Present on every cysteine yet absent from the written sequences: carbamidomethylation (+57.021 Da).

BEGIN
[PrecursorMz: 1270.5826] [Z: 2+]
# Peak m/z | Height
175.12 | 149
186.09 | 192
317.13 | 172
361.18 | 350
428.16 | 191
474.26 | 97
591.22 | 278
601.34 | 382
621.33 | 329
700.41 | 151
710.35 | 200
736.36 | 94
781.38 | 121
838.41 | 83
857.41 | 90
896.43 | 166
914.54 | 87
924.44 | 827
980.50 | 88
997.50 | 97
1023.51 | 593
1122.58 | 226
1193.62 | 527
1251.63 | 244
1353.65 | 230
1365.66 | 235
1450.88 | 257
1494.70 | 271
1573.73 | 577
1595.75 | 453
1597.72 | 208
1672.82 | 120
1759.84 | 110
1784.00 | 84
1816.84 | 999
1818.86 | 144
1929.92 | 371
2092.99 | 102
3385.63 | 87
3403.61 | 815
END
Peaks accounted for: 175.12 y1, 186.09 b2, 710.35 y6, 781.38 y7
Potential peptides:
1. GQQLAFELNEDWNVDAPSYTSR [uncertain]
Measured neutral mass: 2539.151 Da

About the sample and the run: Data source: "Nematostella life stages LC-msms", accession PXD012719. This one is from Nematostella vectensis. enzyme=trypsin. Analysis was carried out on Q Exactive. Processing: isotope clusters collapsed and converted to charge 1; other peaks left as measured.